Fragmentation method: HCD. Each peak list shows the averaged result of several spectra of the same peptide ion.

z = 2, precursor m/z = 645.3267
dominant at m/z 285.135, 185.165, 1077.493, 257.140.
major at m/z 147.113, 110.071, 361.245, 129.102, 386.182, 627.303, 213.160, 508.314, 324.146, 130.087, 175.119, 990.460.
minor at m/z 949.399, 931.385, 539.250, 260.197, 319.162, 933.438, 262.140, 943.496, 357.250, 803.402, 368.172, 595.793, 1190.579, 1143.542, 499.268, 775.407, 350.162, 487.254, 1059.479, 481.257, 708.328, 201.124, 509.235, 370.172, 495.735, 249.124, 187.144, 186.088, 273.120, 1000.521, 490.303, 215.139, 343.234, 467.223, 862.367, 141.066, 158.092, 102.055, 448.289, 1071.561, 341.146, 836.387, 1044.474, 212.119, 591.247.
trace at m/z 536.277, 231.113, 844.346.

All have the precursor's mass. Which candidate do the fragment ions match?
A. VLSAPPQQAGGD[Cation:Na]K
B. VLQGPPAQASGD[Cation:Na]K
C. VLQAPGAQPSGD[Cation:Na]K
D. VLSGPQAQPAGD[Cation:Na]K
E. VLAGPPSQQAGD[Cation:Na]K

Select D (VLSGPQAQPAGD[Cation:Na]K). Matched fragment ions of the b and y series: 10 for A, 9 for B, 9 for C, 15 for D and 9 for E.

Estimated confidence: 99%
Fragment ions:
147.113	y1 +K
341.146	y3 +GD[Cation:Na]
509.235	y5 +PA
708.328	y7 +AQ
836.387	y8 +Q
933.438	y9 +P
467.223	y9(2+)
990.460	y10 +G
495.735	y10(2+)
1077.493	y11 +S
539.250	y11(2+)
1190.579	y12 +L
595.793	y12(2+)
213.160	b2 +VL
1143.542	b12
129.102	y1-18
130.087	y1-17
1059.479	y11-18
185.165	a2
370.172	int SGPQ